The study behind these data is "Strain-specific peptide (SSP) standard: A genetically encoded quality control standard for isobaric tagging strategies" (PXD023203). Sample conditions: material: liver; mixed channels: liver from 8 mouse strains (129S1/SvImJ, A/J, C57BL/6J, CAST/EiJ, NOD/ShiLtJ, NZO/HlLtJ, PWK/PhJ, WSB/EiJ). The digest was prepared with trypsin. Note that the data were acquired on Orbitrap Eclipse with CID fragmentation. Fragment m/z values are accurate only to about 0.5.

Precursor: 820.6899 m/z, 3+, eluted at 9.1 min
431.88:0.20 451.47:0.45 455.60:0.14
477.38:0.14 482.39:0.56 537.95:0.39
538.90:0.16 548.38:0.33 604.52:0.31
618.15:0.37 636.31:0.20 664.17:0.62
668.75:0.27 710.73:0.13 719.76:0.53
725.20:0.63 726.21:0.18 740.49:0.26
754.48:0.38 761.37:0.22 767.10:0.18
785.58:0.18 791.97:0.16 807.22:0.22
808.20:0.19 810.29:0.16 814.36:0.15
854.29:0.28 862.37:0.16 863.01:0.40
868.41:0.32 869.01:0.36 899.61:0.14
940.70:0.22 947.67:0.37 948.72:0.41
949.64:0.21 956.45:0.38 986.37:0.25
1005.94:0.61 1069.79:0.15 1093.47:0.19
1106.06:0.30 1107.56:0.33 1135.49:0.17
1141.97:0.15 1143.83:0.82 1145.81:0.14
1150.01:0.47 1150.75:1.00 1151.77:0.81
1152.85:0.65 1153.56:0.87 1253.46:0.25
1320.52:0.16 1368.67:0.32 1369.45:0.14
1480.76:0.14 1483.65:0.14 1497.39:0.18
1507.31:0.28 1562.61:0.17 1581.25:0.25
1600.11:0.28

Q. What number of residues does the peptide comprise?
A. Length: 15 residues.

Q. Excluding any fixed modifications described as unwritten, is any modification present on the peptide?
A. Yes. To report: a TMTpro tag on the N-terminus, carbamidomethylation on C4, carbamidomethylation on C13 and a TMTpro tag on K15.

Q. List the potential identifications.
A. (+304.21)-EDDC(+57.02)ENGEDETHC(+57.02)NK(+304.21)
Reliability: 99%
Other possibilities: nothing close

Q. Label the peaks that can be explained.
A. y4^2 (431.88), y1 (451.47), b5^2 (477.38), y5^2 (482.39), y7^2 (604.52), b8-H2O^2 (618.15), a3 (636.31), b3 (664.17), y8^2 (668.75), y3 (725.20), y3+i (726.21), b10-H2O^2 (740.49), y10^2 (754.48), y4 (862.37), b12^2 (868.41), b13^2 (948.72), y13^2 (956.45), b8 (1253.46), b9 (1368.67), b10 (1497.39)

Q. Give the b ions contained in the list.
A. b3, b5, b8, b9, b10, b12 and b13.

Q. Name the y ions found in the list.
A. y1, y3, y4, y5, y7, y8, y10 and y13.